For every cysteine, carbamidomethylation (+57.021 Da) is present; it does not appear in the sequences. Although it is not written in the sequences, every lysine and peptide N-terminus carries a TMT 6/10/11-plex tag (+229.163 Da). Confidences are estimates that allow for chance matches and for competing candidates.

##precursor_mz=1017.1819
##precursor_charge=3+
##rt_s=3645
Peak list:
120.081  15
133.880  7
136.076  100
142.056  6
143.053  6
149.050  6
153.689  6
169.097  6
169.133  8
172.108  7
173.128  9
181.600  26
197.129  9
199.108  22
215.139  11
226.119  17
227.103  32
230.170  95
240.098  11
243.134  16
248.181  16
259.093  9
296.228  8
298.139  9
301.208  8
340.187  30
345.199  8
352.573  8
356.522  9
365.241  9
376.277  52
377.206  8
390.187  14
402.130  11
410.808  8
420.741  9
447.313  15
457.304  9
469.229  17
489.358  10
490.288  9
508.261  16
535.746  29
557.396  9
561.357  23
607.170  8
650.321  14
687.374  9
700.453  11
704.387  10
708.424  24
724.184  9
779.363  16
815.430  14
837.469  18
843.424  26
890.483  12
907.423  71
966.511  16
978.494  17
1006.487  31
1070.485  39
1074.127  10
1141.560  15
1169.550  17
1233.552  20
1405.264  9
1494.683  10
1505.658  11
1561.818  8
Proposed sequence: M[+15.9949]LCEQYYLVAPELEVEEFNAK
Confidence: almost certain
Theoretical neutral mass: 3048.5230 Da | Precursor error: +0.3 ppm | Matched intensity: 55% | Bond coverage: 13 of 20 | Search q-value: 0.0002 | Stretches of unproven order: L8-V15
Ion assignments: 136.076 (Imm-Y), 230.170 (intact tag), 907.423 (b5), 376.277 (y1), 1070.485 (b6), 1006.487 (b6-64), 340.187 (internal PEL), 843.424 (b5-64), 708.424 (y4), 561.357 (y3), 1233.552 (b7), 837.469 (y5), 469.229 (internal PELE), 1169.550 (b7-64), 779.363 (b4), 966.511 (y6), 120.081 (Imm-F), 447.313 (y2), 650.321 (b3), 490.288 (b2), 298.139 (internal APE), 377.206 (b1)

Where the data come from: Sample from Rattus norvegicus. Sample conditions: material: whole brain. Peptides were generated by digestion with trypsin. Data were collected with HCD fragmentation on Orbitrap Fusion.